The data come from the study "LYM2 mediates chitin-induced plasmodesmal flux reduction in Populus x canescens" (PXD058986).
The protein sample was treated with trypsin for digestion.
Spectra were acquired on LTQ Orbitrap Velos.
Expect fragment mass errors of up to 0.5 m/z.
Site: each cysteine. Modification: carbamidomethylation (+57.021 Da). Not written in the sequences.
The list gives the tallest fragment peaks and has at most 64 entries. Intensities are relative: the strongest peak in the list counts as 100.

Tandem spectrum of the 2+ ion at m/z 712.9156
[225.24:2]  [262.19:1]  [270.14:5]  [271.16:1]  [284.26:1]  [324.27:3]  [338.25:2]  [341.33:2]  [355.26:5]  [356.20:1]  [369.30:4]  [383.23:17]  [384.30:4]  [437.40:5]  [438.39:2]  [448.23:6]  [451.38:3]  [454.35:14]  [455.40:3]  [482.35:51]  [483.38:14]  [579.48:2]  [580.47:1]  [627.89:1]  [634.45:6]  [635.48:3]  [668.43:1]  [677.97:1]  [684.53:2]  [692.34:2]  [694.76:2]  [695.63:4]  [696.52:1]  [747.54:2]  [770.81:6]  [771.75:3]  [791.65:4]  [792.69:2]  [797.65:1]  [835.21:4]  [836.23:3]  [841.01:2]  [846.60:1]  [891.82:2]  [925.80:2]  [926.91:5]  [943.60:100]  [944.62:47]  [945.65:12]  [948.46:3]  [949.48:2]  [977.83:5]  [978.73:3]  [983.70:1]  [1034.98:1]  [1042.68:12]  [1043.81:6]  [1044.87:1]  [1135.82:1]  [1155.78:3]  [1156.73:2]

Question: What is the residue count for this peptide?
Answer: Number of residues: 13.

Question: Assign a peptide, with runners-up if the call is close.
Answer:
1) GVLLVPVIWGESR, probability 99%

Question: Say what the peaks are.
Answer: b3+ = 270.14, a4+ = 355.26, b4+ = 383.23, b4+ isotope = 384.30, y4+ = 448.23, a5+ = 454.35, b5+ = 482.35, b5+ isotope = 483.38, b6+ = 579.48, y5+ = 634.45, y5+ isotope = 635.48, b8+ = 791.65, y8+ = 943.60, y8+ isotope = 944.62, b9+ = 977.83, b9+ isotope = 978.73, y9+ = 1042.68, y9+ isotope = 1043.81, y10+ = 1155.78, y10+ isotope = 1156.73

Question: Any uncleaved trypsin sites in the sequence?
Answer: No missed cleavages.

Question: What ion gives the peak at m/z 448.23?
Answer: The peak at m/z 448.23 is the ion y4+, which here means the last 4 residues (GESR), charge 1+.